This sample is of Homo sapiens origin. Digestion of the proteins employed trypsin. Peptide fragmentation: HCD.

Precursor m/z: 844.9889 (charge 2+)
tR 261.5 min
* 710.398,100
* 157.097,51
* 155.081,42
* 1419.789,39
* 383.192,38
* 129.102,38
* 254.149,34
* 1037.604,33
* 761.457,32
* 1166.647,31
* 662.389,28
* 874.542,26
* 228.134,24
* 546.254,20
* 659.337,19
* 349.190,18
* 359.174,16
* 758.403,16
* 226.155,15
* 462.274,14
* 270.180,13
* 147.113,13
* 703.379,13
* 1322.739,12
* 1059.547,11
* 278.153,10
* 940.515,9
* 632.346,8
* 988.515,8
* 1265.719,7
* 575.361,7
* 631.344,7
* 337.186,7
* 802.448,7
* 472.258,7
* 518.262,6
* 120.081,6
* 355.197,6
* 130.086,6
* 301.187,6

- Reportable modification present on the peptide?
  Yes, modified as follows: carbamylation on the N-terminus.

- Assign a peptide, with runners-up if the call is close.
  * (carb)-LIPGVEYLVSIIAMK (almost certain)

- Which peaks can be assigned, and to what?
  a1: 129.102
y1-NH3: 130.086
y1: 147.113
int(PG): 155.081
b1: 157.097
int(PGV): 254.149
b2: 270.180
y2: 278.153
y3: 349.190
int(PGVE): 383.192
y4: 462.274
int(PGVEY): 546.254
y5: 575.361
int(PGVEYL): 659.337
y6: 662.389
y13²⁺: 710.398
y7: 761.457
y8: 874.542
y9: 1037.604
y10: 1166.647
y11: 1265.719
y12: 1322.739
y13: 1419.789